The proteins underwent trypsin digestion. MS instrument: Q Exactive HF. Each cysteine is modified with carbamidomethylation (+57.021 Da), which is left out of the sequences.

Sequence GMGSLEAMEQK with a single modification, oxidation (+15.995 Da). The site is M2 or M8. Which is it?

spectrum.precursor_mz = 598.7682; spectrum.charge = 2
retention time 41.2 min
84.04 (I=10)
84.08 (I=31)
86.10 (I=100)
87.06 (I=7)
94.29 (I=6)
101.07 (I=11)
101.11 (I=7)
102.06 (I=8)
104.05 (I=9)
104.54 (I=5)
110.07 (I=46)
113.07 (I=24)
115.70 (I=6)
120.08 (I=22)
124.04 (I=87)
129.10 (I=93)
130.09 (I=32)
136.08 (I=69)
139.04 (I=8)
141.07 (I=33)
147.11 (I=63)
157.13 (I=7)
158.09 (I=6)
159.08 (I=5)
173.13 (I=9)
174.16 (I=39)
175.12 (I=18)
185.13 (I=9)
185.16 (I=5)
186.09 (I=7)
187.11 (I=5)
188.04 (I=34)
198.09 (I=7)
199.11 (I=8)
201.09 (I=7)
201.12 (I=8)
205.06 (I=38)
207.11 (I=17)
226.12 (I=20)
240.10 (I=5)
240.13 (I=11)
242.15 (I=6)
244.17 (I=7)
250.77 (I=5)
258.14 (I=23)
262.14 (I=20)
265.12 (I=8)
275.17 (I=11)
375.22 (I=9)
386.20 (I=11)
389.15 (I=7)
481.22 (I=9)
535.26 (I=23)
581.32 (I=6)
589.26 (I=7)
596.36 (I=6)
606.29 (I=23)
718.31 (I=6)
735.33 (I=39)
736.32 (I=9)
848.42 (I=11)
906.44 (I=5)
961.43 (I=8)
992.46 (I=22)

The site of modification is M2; the peptide is GM(ox)GSLEAMEQK. Evidence: b2 at 205.06, y5 at 606.29 and y6 at 735.33. Fits M2. Does not fit M8.

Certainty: secure, 99%
Fragment annotation:
147.11 y1
275.17 y2
535.26 y4
606.29 y5
735.33 y6
848.42 y7
992.46 y9
205.06 b2
129.10 y1-18
130.09 y1-17
258.14 y2-17
386.20 y3-18
589.26 y5-17
718.31 y6-17
141.07 b2-64
198.09 b3-64
389.15 int. MEQ
84.04 imm(E-18)
84.08 imm(K-17)
86.10 imm(L/I)
101.07 imm(Q)
101.11 imm(K)
102.06 imm(E)
104.05 imm(M)
736.32 y6 iso1